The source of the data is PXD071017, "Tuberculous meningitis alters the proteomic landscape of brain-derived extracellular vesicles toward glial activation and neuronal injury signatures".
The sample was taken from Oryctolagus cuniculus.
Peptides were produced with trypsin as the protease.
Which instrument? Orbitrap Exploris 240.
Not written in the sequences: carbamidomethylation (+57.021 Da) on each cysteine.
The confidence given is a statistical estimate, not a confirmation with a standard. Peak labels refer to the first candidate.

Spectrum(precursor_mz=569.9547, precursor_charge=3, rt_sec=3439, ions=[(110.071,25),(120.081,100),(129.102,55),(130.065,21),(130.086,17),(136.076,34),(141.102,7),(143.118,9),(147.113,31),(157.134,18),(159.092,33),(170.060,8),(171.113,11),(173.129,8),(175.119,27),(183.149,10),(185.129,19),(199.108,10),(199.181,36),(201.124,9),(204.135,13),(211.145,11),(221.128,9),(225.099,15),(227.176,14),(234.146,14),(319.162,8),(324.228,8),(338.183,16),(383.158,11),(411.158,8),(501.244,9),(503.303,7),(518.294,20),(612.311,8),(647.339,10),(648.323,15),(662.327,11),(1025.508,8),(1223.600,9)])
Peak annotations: y1 at 147.113; y2 at 234.146; y6 at 518.294; y7 at 647.339; b2 at 225.099; b3 at 338.183; b4 at 501.244; b5 at 648.323; y1-18 at 129.102; y1-17 at 130.086; internal-GL-28 at 143.118; internal-GL at 171.113; internal-LS-28 at 173.129; internal-LS at 201.124; imm H at 110.071; imm F at 120.081; imm Y at 136.076; imm W at 159.092
Candidate: SHIYFWNLEGGGLSK 0.99
PTMs: none | Chemical formula: C80H114N20O22 | Calculated mass: 1706.8417 Da | Error: +0.4 ppm | Intensity explained: 60% | Bonds covered: 8 of 14 | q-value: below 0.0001 | Source protein: EMAP like 2 (EML2, G1U7C1) | Species: Oryctolagus cuniculus | Observed mass: 1706.842 Da | Residues whose order the peaks leave open: S1-H2, W6-L8, G10-L13